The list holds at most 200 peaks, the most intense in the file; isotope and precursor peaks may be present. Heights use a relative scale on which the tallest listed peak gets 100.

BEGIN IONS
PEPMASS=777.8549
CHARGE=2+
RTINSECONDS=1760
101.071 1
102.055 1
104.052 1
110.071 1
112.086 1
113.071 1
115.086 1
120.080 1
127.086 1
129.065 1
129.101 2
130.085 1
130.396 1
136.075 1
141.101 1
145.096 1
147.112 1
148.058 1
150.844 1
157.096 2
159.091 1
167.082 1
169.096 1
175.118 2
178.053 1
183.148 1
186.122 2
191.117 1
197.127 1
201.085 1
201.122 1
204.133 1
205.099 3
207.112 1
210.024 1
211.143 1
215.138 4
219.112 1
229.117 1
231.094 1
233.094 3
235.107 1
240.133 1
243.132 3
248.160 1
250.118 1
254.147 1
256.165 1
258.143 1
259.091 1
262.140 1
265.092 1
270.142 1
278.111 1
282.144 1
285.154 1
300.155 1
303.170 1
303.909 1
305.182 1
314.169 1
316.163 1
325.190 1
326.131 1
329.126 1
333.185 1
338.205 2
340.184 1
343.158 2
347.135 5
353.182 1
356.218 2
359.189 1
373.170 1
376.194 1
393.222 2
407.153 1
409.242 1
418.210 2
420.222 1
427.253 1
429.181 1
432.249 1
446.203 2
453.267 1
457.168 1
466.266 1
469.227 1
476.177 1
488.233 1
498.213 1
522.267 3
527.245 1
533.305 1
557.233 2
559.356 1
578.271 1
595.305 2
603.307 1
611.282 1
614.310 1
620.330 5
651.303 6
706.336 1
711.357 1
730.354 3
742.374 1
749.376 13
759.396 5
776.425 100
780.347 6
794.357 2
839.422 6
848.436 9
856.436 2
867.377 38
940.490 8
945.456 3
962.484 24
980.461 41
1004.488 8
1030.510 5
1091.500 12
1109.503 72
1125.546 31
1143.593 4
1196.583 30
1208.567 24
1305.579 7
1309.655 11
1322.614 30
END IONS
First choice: TMNVEISEEEFAR
Match probability: 0.99
Chemical formula: C65H103N17O25S | Mass error: -5.1 ppm | Bond coverage: 10 of 12 | Source protein: dihydroxy-acid dehydratase (PPAR00522_LOCUS10829, A0A7S0YG48) | Observed mass: 1553.695 Da
Peak annotations: 102.055 -> Imm-E, 104.052 -> Imm-M, 112.086 -> Imm-R-NH3, 120.080 -> Imm-F, 175.118 -> y1, 191.117 -> int(FA-CO), 201.122 -> int(IS), 205.099 -> a2, 215.138 -> int(EI-CO), 219.112 -> int(FA), 229.117 -> int(VE), 231.094 -> int(EE-CO), 233.094 -> b2, 243.132 -> int(EI), 259.091 -> int(EE), 329.126 -> b3-H2O, 343.158 -> int(NVE), 347.135 -> b3, 376.194 -> y3-NH3, 393.222 -> y3, 418.210 -> a4, 429.181 -> b4-NH3, 446.203 -> b4, 522.267 -> y4, 557.233 -> b5-H2O, 651.303 -> y5, 780.347 -> y6, 867.377 -> y7, 980.461 -> y8, 1091.500 -> y9-H2O, 1109.503 -> y9, 1208.567 -> y10, 1305.579 -> y11-NH3, 1322.614 -> y11

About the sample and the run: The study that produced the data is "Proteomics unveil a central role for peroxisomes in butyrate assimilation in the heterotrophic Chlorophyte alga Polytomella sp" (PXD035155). Origin (species): Polytomella sp. SAG 198.80. Sample details: strain: SAG 198.80; material: cells; medium: HAP medium with acetate (1 gC/L); time: exponential growth phase. The enzyme used for digestion was trypsin. Recorded on Q Exactive HF.